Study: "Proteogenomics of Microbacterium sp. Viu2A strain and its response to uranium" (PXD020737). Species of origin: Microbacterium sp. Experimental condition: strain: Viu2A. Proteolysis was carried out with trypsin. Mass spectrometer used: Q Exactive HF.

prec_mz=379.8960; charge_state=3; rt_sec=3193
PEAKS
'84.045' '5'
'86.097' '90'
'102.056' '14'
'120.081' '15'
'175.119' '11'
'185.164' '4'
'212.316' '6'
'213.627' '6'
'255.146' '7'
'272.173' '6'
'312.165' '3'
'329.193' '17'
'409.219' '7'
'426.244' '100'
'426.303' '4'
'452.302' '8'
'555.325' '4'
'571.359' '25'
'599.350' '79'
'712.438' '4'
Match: RLVTELPGPR
Conf.: confident, 99%
Elemental formula: C50H88N16O14
Explained intensity: 92%
Backbone bonds with an ion: 5 of 9
Protein: 4-aminobutyrate aminotransferase (gabT, A0A4Y4B4Y3)
Residues: 23-32
Neutral mass: 1136.666 Da
Order not fixed by the main ion series: R1-E5
Ion assignments: imm. E-H2O = 84.05, imm. L/I = 86.10, imm. E = 102.06, y1 = 175.12, y4^2 = 213.63, y2-NH3 = 255.15, y2 = 272.17, y3-NH3 = 312.17, y3 = 329.19, y4-NH3 = 409.22, y4 = 426.24, b4-H2O = 452.30, a5 = 571.36, b5 = 599.35, b6 = 712.44